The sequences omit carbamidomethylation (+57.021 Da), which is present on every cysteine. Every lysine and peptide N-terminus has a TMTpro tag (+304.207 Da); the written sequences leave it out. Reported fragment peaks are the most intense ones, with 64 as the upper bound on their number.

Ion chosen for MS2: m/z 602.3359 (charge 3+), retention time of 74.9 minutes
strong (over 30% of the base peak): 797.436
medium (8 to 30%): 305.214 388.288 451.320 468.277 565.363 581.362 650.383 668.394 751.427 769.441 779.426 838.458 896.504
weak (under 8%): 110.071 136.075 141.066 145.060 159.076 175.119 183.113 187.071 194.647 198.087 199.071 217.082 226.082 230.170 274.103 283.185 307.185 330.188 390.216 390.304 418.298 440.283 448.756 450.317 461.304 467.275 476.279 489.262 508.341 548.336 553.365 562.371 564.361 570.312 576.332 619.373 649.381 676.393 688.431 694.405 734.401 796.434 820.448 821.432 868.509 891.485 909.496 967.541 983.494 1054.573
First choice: YLSEVASGENK
ID confidence: 99%
Close rivals: none
PTMs: only the fixed ones
Chemical formula: C67[13C]14H131N15[15N]4O26
Monoisotopic mass: 1803.9864 Da
Error: -0.3 ppm
Bond coverage: 10 of 10
From protein: 14-3-3 protein beta/alpha (Ywhab, Q9CQV8)
Location: 130-140
Organism: Mus musculus
Neutral mass: 1803.986 Da
Peak labels:
* 797.44 = b4
* 565.36 = y2
* 451.32 = y1
* 896.50 = b5
* 650.38 = b3-H2O
* 581.36 = b2
* 468.28 = b1
* 668.39 = b3
* 751.43 = y4
* 305.21 = cleaved tag
* 838.46 = y5
* 779.43 = b4-H2O
* 769.44 = a4
* 967.54 = b6
* 694.41 = y3
* 909.50 = y6
* 548.34 = y2-NH3
* 199.07 = int(SE-H2O)
* 187.07 = int(GE)
* 553.37 = a2
* 274.10 = int(SGE)
* 159.08 = int(AS)
* 145.06 = int(SG)
* 868.51 = a5
* 440.28 = a1
* 136.08 = Imm-Y
* 217.08 = int(SE)
* 676.39 = y3-H2O
* 283.19 = y2++
* 141.07 = int(AS-H2O)
* 734.40 = y4-NH3
* 821.43 = y5-NH3
* 891.49 = y6-H2O
* 820.45 = y5-H2O
* 1054.57 = b7

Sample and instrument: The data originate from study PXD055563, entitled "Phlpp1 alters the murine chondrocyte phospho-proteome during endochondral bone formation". Derived from Mus musculus. Sample details: material: chondrocytes; extract: phosphopeptide enriched (Fe-NTA); fraction: 04. Cleaved with trypsin. Measurements were performed with Orbitrap Fusion Lumos as the instrument.